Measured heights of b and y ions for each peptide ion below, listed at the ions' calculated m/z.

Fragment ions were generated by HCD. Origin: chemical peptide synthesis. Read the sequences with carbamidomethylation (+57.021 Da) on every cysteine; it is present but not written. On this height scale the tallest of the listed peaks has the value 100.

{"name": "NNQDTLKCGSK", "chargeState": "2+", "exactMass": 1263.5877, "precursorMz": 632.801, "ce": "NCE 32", "mz": [147.113,229.093,234.145,291.166,357.152,451.197,454.729,472.179,518.758,575.780,579.292,692.376,793.424,908.451,974.436,1031.458,1036.509], "intensity": [37,52,25,29,18,100,7,10,22,51,53,27,51,88,4,4,37], "ion": ["y(1)","b(2)","y(2)","y(3)","b(3)","y(4)","y(8)^2+","b(4)","y(9)^2+","y(10)^2+","y(5)","y(6)","y(7)","y(8)","b(8)","b(9)","y(9)"]}

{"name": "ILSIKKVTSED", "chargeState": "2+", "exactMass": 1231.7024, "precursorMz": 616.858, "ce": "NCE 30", "mz": [134.045,227.175,263.087,314.207,350.119,451.167,460.258,503.774,550.340,560.316,678.330,683.481,782.550,806.425,883.598,919.509,970.630,1006.542,1119.626], "intensity": [10,65,8,27,9,6,3,100,18,67,18,4,11,38,10,18,4,93,9], "ion": ["y(1)","b(2)","y(2)","b(3)","y(3)","y(4)","y(8)^2+","y(9)^2+","b(10)^2+","y(10)^2+","y(6)","b(6)","b(7)","y(7)","b(8)","y(8)","b(9)","y(9)","y(10)"]}

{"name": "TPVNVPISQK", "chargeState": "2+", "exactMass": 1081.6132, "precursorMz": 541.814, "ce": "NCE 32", "mz": [147.113,199.108,275.171,298.176,362.203,412.219,475.287,491.290,511.287,572.340,608.340,671.409,721.424,785.452,884.520,981.573], "intensity": [12,28,5,18,28,18,2,41,23,100,3,19,3,57,39,5], "ion": ["y(1)","b(2)","y(2)","b(3)","y(3)","b(4)","y(4)","y(9)^2+","b(5)","y(5)","b(6)","y(6)","b(7)","y(7)","y(8)","y(9)"]}